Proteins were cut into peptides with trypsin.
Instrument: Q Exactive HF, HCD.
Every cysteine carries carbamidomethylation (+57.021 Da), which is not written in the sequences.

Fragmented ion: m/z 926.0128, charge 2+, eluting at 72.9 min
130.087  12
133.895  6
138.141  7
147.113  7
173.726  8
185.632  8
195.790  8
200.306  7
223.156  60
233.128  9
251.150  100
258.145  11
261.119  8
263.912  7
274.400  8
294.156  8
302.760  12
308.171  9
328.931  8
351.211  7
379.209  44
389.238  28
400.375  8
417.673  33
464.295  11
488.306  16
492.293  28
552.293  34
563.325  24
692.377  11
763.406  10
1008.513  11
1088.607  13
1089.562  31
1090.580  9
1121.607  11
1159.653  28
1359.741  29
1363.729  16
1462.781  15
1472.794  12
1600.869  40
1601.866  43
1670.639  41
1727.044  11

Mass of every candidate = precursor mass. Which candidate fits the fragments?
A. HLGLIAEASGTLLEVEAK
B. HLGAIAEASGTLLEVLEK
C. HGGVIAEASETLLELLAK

B = HLGAIAEASGTLLEVLEK. Number of matched b and y ions: 4 for A, 19 for B and 1 for C.

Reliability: firm
Ions assigned:
| m/z | ion |
|---|---|
| 130.087 | y1-NH3 |
| 147.113 | y1 |
| 223.156 | a2 |
| 251.150 | b2 |
| 258.145 | y2-H2O |
| 308.171 | b3 |
| 351.211 | a4 |
| 379.209 | b4 |
| 389.238 | y3 |
| 464.295 | a5 |
| 488.306 | y4 |
| 492.293 | b5 |
| 552.293 | b12-H2O(2+) |
| 563.325 | b6 |
| 692.377 | b7 |
| 763.406 | b8 |
| 1008.513 | b11 |
| 1088.607 | y10 |
| 1121.607 | b12 |
| 1159.653 | y11 |
| 1359.741 | y13 |
| 1363.729 | b14 |
| 1462.781 | b15 |
| 1472.794 | y14 |
| 1600.869 | y16 |
| 1601.866 | y16+i |